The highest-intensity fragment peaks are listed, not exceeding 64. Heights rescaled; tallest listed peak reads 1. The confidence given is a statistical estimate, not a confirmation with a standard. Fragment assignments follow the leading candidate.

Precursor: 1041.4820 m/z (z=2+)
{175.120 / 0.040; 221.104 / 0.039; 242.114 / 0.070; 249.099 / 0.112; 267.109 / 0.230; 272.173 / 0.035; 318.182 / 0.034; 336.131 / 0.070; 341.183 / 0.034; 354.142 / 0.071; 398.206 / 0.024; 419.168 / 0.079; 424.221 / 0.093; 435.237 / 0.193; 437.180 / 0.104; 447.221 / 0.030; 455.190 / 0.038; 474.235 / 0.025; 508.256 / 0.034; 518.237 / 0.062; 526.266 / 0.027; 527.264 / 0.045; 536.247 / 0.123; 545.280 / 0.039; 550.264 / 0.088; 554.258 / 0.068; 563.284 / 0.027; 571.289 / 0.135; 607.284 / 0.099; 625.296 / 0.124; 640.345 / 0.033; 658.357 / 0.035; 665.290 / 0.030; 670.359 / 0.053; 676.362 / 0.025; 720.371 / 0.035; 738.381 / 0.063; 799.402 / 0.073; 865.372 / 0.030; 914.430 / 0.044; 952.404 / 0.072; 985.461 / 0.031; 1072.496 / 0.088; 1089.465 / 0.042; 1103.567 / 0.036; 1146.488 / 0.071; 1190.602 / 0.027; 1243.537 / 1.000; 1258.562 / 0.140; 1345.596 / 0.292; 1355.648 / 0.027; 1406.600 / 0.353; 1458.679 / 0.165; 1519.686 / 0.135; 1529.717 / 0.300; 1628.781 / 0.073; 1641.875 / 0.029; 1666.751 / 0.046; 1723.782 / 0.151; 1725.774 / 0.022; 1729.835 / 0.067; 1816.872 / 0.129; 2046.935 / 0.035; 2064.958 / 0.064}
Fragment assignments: 175.12 -> y1 +R, 272.17 -> y2 +P, 435.24 -> y3 +Y, 550.26 -> y4 +D, 665.29 -> y5 +D, 865.37 -> y7 +AE, 952.40 -> y8 +S, 1089.47 -> y9 +H, 1146.49 -> y10 +G, 1243.54 -> y11 +P, 1406.60 -> y12 +Y, 1519.69 -> y13 +L, 1666.75 -> y14 +F, 1723.78 -> y15 +G, 563.28 -> b6, 676.36 -> b7 +L, 242.11 -> b3-H2O, 341.18 -> b4-H2O, 398.21 -> b5-H2O, 658.36 -> b7-H2O, 318.18 -> GFL internal
Best candidate: ASTVGFLYPGHSAEDDYPR (confidence 99%)
PTMs: none; Calculated monoisotopic mass: 2080.9490 Da; Precursor mass error: +0.2 ppm; Intensity explained: 42%; Bonds covered: 14 of 18; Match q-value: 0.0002; Protein match: Arylmalonate decarboxylase (SRIMR7_26085, A0ABY3Z644); Protein positions: 2-20; Measured neutral mass: 2080.949 Da; Order not fixed by the main ion series: A1-V4, A13-E14

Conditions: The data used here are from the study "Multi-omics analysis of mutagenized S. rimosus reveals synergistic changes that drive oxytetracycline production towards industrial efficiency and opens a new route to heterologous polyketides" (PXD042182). This one is from Streptomyces rimosus subsp. rimosus. The sample: material: cells. Digestion protease: trypsin. The measurements were made on Q Exactive HF. The peak lists were processed by MaxQuant, which moves fragments of known charge to their 1+ m/z.